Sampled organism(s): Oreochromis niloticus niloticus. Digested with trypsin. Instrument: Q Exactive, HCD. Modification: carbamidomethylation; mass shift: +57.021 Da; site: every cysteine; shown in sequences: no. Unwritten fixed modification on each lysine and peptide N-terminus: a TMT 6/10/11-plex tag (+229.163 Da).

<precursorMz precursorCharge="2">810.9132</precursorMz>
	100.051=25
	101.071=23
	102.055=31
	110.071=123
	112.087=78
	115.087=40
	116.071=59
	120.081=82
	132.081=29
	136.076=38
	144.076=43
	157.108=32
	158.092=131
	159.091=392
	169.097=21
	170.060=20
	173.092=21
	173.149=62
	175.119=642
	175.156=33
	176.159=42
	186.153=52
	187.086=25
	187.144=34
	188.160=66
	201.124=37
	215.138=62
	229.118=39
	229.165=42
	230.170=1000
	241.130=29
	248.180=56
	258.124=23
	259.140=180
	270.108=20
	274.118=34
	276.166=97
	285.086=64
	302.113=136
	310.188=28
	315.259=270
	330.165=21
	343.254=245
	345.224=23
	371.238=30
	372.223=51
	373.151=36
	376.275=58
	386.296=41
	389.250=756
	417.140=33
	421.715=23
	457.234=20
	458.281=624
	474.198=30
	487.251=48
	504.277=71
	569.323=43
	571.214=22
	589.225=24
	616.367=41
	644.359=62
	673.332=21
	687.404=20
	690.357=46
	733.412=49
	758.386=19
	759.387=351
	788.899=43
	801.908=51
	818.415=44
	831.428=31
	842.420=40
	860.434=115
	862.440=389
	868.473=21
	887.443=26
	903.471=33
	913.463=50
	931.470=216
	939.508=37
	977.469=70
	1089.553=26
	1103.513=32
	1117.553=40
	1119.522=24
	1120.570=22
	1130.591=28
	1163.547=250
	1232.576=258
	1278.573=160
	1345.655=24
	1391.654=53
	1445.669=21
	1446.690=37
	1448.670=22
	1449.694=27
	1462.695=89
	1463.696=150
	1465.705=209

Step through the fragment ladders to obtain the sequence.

Neutral precursor mass: 1619.812 Da, from m/z 810.9132 at charge 2+.

The y-ion series, read from the C-terminus, with a start of 19.018 (water plus a proton):
y1 175.119: +156.101 = R
y2 276.166: +101.047 = T
y3 389.250: +113.084 = L/I
y4 504.277: +115.027 = D
y5 690.357: +186.080 = W
y7 862.440: +172.083 = maybe A + T; order not shown
y8 977.469: +115.029 = D
y9 1163.547: +186.078 = W
y10 1278.573: +115.026 = D
Whole peptide (MH+) minus the last y ion: 342.25 = L/I with the terminal +229.16

Reading from the N-terminal end, the b series starts at a proton (1.007):
b1 343.254: +342.247 = L/I with the terminal +229.16
b2 458.281: +115.027 = D
b3 644.359: +186.078 = W
b4 759.387: +115.028 = D
b5 860.434: +101.047 = T
b6 931.470: +71.036 = A
b7 1117.553: +186.083 = W
b8 1232.576: +115.023 = D
b9 1345.655: +113.079 = L/I
Final b -> MH+ less water: 257.15 = maybe R + T; order not shown

The sequence assigned to this spectrum is IDWDTAWDLTR, and its computed mass is 1619.815 Da. The ladders do not distinguish L from I.

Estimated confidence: confident, 99%
Labelled peaks:
| m/z | ion |
|---|---|
| 230.170 | whole tag |
| 389.250 | y3+ |
| 175.119 | y1+ |
| 458.281 | b2+ |
| 159.091 | imm. W |
| 862.440 | y7+ |
| 759.387 | b4+ |
| 315.259 | a1+ |
| 1232.576 | b8+ |
| 1163.547 | y9+ |
| 343.254 | b1+ |
| 931.470 | b6+ |
| 259.140 | y2-NH3+ |
| 1278.573 | y10+ |
| 302.113 | int DW |
| 158.092 | y1-NH3+ |
| 860.434 | b5+ |
| 276.166 | y2+ |
| 112.087 | imm. R-NH3 |
| 504.277 | y4+ |
| 977.469 | y8+ |
| 644.359 | b3+ |
| 215.138 | int LT |
| 801.908 | parent-H2O++ |
| 372.223 | y3-NH3+ |
| 913.463 | b6-H2O+ |
| 487.251 | y4-NH3+ |
| 690.357 | y5+ |
| 616.367 | a3+ |
| 1117.553 | b7+ |
| 842.420 | b5-H2O+ |
| 229.118 | int DL |
| 201.124 | int DL-CO |
| 373.151 | int AWD |
| 274.118 | int DW-CO |
| 187.144 | int LT-CO |
| 417.140 | int DWD |
| 903.471 | a6+ |
| 157.108 | y1-H2O+ |
| 474.198 | int WDTA |
| 371.238 | y3-H2O+ |
| 1089.553 | a7+ |
| 1345.655 | b9+ |
| 258.124 | int AW |
| 330.165 | int DLT |
| 173.092 | int TA |
| 673.332 | y5-NH3+ |
Looks chimeric with: AGGPGLEGALAGEPAEFTIWTR [z=3] - b5+ 569.323, b8+ 868.473, b9+ 939.508, y9+ 1120.570